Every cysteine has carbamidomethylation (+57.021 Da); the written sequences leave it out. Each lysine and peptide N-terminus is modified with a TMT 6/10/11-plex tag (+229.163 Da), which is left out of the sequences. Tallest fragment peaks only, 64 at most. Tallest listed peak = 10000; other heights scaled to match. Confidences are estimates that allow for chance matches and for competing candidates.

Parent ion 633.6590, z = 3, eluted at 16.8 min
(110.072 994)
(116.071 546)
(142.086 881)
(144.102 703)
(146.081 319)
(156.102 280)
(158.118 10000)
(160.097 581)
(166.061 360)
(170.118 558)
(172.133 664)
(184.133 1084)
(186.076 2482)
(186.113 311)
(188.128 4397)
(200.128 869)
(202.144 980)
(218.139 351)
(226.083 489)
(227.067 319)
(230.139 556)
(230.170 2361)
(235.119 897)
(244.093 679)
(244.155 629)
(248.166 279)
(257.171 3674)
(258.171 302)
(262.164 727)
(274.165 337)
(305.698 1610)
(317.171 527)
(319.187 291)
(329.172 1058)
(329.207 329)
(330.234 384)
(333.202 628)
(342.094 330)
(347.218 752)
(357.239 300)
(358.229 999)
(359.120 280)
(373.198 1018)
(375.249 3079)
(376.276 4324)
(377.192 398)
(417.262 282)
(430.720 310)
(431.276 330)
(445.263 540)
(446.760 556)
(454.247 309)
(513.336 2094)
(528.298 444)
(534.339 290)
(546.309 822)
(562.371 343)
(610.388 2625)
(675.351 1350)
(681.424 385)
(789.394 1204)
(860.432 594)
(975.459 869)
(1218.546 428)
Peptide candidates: {"QSTENADQDAPHK": "firm"}
Chemical formula: C73[13C]8H129N21[15N]2O29 | Theoretical neutral mass: 1897.9536 Da | Explained intensity: 39% | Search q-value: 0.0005 | Observed mass: 1897.955 Da | Stretches of unproven order: Q8-D9
Labelled peaks:
imm H: 110.072
tag ion: 230.170
y2++: 257.171
y3++: 305.698
a1: 330.234
b1: 358.229
int(DQD): 359.120
y1: 376.276
a2: 417.262
b2: 445.263
y6-NH3++: 454.247
y2: 513.336
b3-H2O: 528.298
b3: 546.309
y3: 610.388
b4: 675.351
y4: 681.424
b5: 789.394
b6: 860.432
b7: 975.459
b9: 1218.546

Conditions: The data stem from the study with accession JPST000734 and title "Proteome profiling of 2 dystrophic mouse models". The biological source of the sample is Mus musculus. Digested with trypsin. Precursors were fragmented using HCD; instrument: Q Exactive.